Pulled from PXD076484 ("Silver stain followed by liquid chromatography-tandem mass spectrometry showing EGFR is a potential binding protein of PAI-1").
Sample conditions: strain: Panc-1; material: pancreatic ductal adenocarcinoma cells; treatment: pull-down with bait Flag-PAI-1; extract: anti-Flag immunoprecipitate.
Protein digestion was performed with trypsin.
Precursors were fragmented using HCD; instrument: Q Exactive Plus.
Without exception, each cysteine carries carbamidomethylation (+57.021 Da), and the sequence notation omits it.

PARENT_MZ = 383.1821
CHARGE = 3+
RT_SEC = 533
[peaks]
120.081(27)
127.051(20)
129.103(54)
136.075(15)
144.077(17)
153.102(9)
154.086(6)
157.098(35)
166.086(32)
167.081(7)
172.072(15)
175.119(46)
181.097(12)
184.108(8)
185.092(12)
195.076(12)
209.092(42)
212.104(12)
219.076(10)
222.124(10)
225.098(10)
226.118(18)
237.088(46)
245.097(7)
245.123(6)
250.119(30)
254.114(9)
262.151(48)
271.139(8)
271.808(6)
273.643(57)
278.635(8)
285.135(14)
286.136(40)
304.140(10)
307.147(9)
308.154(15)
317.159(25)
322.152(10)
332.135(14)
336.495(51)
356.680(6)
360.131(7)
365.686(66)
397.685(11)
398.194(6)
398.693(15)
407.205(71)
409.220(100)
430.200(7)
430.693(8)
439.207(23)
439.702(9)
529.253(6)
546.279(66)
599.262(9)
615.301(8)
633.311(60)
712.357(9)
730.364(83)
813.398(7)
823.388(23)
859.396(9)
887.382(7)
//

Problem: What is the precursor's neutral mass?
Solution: First m/z − 1.00728, then × 3: 1146.524 Da.

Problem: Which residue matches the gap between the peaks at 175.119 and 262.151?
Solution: A residue mass of 87.032, that of serine (S), matches the observed gap of 87.032.

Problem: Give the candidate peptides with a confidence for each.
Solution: NGVM(+15.99)PSHFSR (almost certain, 99%)

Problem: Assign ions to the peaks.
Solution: 175.119 (y1) | 262.151 (y2) | 409.220 (y3) | 546.279 (y4) | 273.643 (y4++) | 633.311 (y5) | 317.159 (y5++) | 730.364 (y6) | 365.686 (y6++) | 439.207 (y7++) | 172.072 (b2) | 271.139 (b3) | 245.123 (y2-NH3) | 529.253 (y4-NH3) | 615.301 (y5-H2O) | 308.154 (y5-H2O++) | 712.357 (y6-H2O) | 356.680 (y6-H2O++) | 813.398 (y7-CH4SO) | 859.396 (y7-H2O) | 407.205 (y7-CH4SO++) | 430.200 (y7-H2O++) | 430.693 (y7-NH3++) | 254.114 (b3-NH3) | 144.077 (a2) | 129.103 (int(GV-CO)) | 157.098 (int(GV)) | 167.081 (int(PS-H2O)) | 185.092 (int(PS)) | 225.098 (int(SH)) | 245.097 (int(M(+15.99)P)) | 285.135 (int(HF)) | 304.140 (int(PSH-H2O)) | 322.152 (int(PSH)) | 120.081 (imm(F))

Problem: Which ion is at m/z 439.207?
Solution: The m/z 439.207 peak is y7++, meaning the last 7 residues (MPSHFSR), charge 2+.

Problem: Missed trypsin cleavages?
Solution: No, none.

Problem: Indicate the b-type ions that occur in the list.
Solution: b2 and b3.